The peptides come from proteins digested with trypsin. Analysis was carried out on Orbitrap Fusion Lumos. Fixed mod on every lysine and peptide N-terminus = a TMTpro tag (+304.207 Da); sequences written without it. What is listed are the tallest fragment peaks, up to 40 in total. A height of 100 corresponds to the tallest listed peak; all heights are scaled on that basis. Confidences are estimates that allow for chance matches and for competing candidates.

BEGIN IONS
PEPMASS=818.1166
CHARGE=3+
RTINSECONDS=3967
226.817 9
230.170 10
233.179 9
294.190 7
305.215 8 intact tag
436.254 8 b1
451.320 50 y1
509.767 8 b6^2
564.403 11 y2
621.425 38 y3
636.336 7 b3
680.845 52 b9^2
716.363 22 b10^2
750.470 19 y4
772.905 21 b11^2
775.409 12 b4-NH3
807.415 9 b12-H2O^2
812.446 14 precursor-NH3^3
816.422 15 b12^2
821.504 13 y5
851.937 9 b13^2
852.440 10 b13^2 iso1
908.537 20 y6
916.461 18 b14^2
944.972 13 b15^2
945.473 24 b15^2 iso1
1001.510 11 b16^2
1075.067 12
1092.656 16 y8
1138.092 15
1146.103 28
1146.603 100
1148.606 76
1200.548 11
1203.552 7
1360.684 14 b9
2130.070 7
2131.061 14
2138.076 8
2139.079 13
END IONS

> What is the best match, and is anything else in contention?
MAERPEVQDALSAEGLK
Match confidence: 99%

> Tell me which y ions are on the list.
y1, y2, y3, y4, y5, y6 and y8.

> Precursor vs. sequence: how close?
The calculated value is m/z 818.1169, and the resulting error is -0.4 ppm.

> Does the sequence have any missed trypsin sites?
No missed sites.

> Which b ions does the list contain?
b1, b3, b6, b9, b10, b11, b12, b13, b14, b15 and b16.